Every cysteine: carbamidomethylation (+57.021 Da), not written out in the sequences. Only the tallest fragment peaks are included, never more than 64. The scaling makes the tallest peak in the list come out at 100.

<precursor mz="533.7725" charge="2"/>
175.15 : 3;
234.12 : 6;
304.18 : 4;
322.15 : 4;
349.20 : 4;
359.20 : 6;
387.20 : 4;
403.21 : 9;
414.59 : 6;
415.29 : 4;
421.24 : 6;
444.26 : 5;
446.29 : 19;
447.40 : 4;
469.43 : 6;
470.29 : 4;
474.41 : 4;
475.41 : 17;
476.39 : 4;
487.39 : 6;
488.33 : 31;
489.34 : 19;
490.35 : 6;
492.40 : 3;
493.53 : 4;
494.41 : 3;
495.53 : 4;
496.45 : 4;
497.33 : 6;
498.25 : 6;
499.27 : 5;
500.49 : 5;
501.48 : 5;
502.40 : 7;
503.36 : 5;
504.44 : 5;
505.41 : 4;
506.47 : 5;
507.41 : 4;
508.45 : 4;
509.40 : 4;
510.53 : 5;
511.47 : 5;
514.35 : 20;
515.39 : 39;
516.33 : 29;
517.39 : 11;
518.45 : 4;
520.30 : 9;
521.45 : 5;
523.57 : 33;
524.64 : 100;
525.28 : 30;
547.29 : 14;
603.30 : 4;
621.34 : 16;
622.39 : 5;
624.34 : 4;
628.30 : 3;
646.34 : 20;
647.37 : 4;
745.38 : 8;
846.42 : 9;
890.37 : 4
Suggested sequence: GYTVVTSPDK (99%)
PTMs: none; Elemental formula: C47H75N11O17; Calculated monoisotopic mass: 1065.5342 Da; Error: -3.6 ppm; Bonds covered: 6 of 9; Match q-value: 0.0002; Observed mass: 1065.530 Da
Assignments:
b3-H2O: 304.18
b3: 322.15
y3: 359.20
b4-H2O: 403.21
b4: 421.24
y4: 446.29
y4 iso1: 447.40
b5: 520.30
prec-H2O²⁺: 524.64
y5: 547.29
b6-H2O: 603.30
b6: 621.34
b6 iso1: 622.39
y6-H2O: 628.30
y6: 646.34
y6 iso1: 647.37
y7: 745.38
y8: 846.42

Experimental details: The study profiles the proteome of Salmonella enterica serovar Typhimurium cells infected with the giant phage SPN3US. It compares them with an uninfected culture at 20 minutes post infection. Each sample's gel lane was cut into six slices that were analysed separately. Digested with trypsin. The instrument in this experiment was LTQ Orbitrap Velos. Low-resolution MS/MS; allow 0.5 m/z on fragment masses.